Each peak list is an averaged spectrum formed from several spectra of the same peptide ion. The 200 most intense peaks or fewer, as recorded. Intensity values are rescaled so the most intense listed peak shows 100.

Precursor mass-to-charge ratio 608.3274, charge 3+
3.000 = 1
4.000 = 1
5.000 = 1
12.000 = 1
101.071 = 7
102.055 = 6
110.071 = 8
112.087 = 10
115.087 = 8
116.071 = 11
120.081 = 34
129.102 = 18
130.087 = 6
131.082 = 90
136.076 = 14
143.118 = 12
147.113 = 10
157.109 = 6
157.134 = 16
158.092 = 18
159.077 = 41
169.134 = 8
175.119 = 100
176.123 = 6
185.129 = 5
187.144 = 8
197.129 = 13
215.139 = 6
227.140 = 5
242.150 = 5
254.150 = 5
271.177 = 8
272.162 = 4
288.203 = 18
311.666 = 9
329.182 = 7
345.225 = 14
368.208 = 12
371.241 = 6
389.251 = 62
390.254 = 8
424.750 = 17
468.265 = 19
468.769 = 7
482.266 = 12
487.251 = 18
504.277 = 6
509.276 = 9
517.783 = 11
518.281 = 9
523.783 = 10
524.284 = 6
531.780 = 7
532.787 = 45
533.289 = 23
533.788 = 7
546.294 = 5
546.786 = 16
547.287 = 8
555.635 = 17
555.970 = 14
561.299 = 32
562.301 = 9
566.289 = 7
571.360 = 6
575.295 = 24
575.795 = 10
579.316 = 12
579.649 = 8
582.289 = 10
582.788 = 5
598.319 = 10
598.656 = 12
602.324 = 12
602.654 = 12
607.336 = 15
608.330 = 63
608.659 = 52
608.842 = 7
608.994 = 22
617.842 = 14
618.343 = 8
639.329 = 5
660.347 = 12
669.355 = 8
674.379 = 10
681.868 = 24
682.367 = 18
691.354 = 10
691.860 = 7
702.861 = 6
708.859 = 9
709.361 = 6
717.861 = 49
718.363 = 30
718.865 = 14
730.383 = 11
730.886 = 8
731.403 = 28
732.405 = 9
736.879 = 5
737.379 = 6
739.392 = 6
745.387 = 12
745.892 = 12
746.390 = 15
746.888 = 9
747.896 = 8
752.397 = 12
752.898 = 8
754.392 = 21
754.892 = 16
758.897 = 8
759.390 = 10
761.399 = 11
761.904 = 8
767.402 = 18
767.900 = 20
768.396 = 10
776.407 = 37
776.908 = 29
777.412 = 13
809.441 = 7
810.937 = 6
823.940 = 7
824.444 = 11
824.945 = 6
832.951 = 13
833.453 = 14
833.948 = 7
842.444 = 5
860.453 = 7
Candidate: SAIGLGLLLSEGIGDTLR with a potassium ion in place of a proton (+37.956 Da); the site is not settled
Confidence: secure, 99%
Taxon: Escherichia coli
Fragment matches:
112.087: R-NH3 immonium
131.082: a2
157.109: y1-H2O
157.134: internal AI-CO
158.092: y1-NH3
159.077: b2
175.119: y1
176.123: y1 13C
185.129: internal AI
187.144: internal TL-CO
197.129: internal TL-H2O
215.139: internal TL
242.150: internal AIG
254.150: b3-H2O
271.177: y2-NH3
272.162: b3
288.203: y2
329.182: b4
371.241: y3-H2O
389.251: y3
390.254: y3 13C
487.251: y4-NH3
504.277: y4
555.635: y16+++
555.970: y16+++ 13C
561.299: y5
562.301: y5 13C
579.316: y17+++
579.649: y17+++ 13C
602.324: precursor-H2O+++
602.654: precursor-H2O+++ 13C
608.330: precursor+++
608.659: precursor+++ 13C
608.994: precursor+++ 13C2
674.379: y6
691.354: y13++
691.860: y13++ 13C
731.403: y7
732.405: y7 13C
739.392: y14-NH3++
767.402: y15-H2O++
767.900: y15-NH3++
768.396: y15-NH3++ 13C
776.407: y15++
776.908: y15++ 13C
777.412: y15++ 13C2
823.940: y16-H2O++
824.444: y16-NH3++
824.945: y16-NH3++ 13C
832.951: y16++
833.453: y16++ 13C
833.948: y16++ 13C2

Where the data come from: Taxonomy: Escherichia coli. Tandem mass spectra were obtained by HCD.